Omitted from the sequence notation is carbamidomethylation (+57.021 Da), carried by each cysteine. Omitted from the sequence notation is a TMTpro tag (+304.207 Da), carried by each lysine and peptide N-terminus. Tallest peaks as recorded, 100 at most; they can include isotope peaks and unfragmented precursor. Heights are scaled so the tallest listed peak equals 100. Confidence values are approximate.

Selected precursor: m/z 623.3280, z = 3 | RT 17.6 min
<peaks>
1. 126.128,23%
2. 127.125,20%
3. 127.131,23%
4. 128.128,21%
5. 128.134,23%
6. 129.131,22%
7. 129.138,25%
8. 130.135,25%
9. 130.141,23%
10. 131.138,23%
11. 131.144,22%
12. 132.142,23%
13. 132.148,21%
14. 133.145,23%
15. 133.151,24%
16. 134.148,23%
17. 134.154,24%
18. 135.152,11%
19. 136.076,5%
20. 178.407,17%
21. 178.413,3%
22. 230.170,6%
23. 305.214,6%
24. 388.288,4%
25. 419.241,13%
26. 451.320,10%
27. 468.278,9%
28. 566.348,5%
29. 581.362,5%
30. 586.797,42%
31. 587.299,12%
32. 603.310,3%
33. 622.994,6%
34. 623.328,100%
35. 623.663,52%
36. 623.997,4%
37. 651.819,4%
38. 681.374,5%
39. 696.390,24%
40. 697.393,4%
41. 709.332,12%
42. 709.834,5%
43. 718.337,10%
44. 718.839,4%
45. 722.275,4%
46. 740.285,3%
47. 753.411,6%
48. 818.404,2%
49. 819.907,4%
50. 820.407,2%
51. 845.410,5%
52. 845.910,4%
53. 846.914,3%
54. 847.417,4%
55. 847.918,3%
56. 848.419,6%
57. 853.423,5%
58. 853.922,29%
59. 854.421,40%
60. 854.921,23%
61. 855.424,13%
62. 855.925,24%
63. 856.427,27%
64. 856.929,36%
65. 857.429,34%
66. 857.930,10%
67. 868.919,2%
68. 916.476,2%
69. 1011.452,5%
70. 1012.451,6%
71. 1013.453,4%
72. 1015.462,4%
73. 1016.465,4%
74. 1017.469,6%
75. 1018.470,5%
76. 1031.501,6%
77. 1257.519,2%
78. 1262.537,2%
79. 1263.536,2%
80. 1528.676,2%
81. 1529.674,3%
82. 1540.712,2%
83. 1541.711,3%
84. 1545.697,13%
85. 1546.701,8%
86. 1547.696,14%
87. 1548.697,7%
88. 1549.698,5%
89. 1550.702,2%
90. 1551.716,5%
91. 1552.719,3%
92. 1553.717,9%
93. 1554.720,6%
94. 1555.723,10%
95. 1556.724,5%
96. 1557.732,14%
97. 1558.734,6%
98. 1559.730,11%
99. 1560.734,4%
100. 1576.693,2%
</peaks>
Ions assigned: prec 3+ at 623.328; prec 3+ iso1 at 623.663; y7 2+ at 586.797; tag reporter at 130.135; tag reporter at 129.138; b3 at 696.390; tag reporter at 133.151; tag reporter at 134.154; tag reporter at 126.128; tag reporter at 133.145; tag reporter at 132.142; tag reporter at 128.134; tag reporter at 127.131; tag reporter at 134.148; tag reporter at 131.138; tag reporter at 130.141; tag reporter at 129.131; tag reporter at 131.144; tag reporter at 132.148; tag reporter at 128.128; tag reporter at 127.125; y4 2+ at 419.241; y7 2+ iso1 at 587.299; b9 2+ at 709.332; tag reporter at 135.152; y1 at 451.320; b1 at 468.278; b4 at 753.411; tag ion at 305.214; b6 at 1031.501; b2 at 581.362; immonium Y at 136.076; y2 at 566.348; y3 at 681.374; b9 2+ iso1 at 709.834; prec 3+ iso2 at 623.997; b3 iso1 at 697.393; b8 2+ at 651.819; b5 at 916.476
Candidate: YLDGYDRDDK [0.99]
PTMs: only the fixed ones
Calculated monoisotopic mass: 1866.9609 Da
Bonds covered: 9 of 9
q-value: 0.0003
Taxon: Homo sapiens
Cleavage: one end was not made by the enzyme

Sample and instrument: The sample is from Homo sapiens. The protease used was trypsin. MS/MS on Orbitrap Fusion Lumos, fragmentation by HCD.